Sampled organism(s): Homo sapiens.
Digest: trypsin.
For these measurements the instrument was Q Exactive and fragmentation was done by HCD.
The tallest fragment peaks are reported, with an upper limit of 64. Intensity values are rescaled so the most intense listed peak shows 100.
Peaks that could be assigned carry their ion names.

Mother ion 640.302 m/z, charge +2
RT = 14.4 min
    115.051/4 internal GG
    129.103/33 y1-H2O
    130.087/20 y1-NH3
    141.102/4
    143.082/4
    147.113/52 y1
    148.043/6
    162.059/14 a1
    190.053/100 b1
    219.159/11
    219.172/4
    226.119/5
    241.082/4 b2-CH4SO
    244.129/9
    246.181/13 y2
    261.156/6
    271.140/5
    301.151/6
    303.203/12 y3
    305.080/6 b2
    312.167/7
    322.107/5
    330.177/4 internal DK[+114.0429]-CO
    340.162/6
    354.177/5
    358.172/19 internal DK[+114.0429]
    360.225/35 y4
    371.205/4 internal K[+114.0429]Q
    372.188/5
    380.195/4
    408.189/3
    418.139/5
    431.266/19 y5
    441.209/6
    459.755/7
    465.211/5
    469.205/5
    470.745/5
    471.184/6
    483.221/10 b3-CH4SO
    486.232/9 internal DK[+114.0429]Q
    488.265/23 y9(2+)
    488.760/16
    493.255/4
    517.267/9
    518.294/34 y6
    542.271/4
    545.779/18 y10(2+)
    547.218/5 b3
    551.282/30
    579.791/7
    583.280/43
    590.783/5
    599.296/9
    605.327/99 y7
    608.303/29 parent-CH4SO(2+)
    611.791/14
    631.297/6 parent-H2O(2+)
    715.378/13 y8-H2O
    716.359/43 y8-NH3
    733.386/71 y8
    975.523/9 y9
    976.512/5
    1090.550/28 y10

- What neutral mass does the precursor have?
  Neutral mass: 1278.589 Da; formula: (m/z − 1.00728) × 2.

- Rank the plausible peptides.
  [+42.0106]-M[+15.9949]DK[+114.0429]QSSAGGVK
Certainty: 0.99
Lower-ranked matches: none

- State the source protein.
  Sperm protein associated with the nucleus on the X chromosome A (SPANXA1, Q9NS26), residues 1 to 11; it is shared, with other genes numbering 2.